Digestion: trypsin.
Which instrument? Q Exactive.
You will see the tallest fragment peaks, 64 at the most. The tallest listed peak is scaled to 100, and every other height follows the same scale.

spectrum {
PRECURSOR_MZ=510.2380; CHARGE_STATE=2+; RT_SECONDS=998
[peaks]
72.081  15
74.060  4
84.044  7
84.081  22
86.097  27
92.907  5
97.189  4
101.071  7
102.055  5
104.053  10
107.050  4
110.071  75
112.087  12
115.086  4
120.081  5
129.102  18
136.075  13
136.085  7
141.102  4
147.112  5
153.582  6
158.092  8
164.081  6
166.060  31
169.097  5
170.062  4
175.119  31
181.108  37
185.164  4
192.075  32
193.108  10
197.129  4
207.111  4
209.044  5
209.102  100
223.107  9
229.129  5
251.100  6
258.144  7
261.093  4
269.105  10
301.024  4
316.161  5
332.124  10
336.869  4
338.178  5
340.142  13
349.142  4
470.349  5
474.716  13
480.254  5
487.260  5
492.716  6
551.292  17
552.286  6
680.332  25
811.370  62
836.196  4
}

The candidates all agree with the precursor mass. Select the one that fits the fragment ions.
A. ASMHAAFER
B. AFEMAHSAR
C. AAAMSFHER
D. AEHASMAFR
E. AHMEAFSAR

(E)
Matched fragment ions of the b and y series: 2 for A, 2 for B, 2 for C, 2 for D and 8 for E.

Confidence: high, 99%
Ions assigned: y1 175.119, y4 480.254, y5 551.292, y6 680.332, y7 811.370, y8 2+ 474.716, b2 209.102, b3 340.142, y1-NH3 158.092, y2-NH3 229.129, y3-NH3 316.161, a2 181.108, HM internal 269.105, MEA internal 332.124, immonium E-H2O 84.044, immonium E 102.055, immonium M 104.053, immonium H 110.071, immonium R-NH3 112.087, immonium F 120.081